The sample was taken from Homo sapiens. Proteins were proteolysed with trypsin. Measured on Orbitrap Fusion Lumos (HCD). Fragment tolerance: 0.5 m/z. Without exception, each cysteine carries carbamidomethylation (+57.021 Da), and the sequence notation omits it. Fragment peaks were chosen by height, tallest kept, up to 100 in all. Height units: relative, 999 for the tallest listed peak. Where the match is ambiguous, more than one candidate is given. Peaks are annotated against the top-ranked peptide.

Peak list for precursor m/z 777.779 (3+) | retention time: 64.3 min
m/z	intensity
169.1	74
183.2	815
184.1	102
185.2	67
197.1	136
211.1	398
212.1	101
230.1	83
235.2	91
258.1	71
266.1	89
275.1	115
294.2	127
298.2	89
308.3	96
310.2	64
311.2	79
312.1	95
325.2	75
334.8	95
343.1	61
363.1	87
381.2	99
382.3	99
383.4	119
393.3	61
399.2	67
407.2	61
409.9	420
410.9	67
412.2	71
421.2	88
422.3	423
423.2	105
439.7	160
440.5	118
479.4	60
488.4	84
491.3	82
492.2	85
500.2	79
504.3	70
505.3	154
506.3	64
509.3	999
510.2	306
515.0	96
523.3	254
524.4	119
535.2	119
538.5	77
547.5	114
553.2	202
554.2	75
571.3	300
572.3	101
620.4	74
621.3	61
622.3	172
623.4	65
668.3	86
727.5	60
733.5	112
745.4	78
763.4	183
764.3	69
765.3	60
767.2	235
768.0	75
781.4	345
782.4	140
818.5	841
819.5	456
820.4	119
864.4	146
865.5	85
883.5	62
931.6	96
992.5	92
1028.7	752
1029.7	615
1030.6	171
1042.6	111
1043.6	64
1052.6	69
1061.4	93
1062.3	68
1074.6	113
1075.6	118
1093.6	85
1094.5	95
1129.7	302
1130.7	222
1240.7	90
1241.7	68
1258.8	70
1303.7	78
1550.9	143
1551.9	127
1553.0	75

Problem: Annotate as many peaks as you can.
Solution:
* 183.2 = a2
* 211.1 = b2
* 258.1 = y2-NH3
* 275.1 = y2
* 308.3 = b3
* 393.3 = a4
* 409.9 = y7++
* 412.2 = y3
* 421.2 = b4
* 488.4 = b10++
* 491.3 = y4-H2O
* 492.2 = y4-NH3
* 509.3 = y4
* 510.2 = y4 M+1
* 515.0 = y9++
* 620.4 = y11-H2O++
* 622.3 = y5
* 623.4 = y5 M+1
* 727.5 = y13++
* 745.4 = y21+++
* 763.4 = b8-H2O
* 764.3 = b8-H2O M+1
* 781.4 = b8
* 782.4 = b8 M+1
* 818.5 = y7
* 819.5 = y7 M+1
* 931.6 = y8
* 1028.7 = y9
* 1029.7 = y9 M+1
* 1061.4 = y20++
* 1074.6 = b11
* 1093.6 = b21++
* 1129.7 = y10
* 1130.7 = y10 M+1
* 1240.7 = y11-NH3
* 1241.7 = y11-NH3 M+1
* 1303.7 = b13
* 1550.9 = y14
* 1551.9 = y14 M+1

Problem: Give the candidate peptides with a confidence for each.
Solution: {"PIPISTTAPPVQTPLPVIPHQK": "probable, 90%"}

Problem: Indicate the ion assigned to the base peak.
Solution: At m/z 509.3: y4, corresponding to the last 4 residues (PHQK), charge 1+.

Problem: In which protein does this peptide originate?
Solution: LIM domain-binding protein 3 (LDB3, O75112), residues 86 to 107.

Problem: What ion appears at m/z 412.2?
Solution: The ion at m/z 412.2 is y3, corresponding to the last 3 residues (HQK), charge 1+.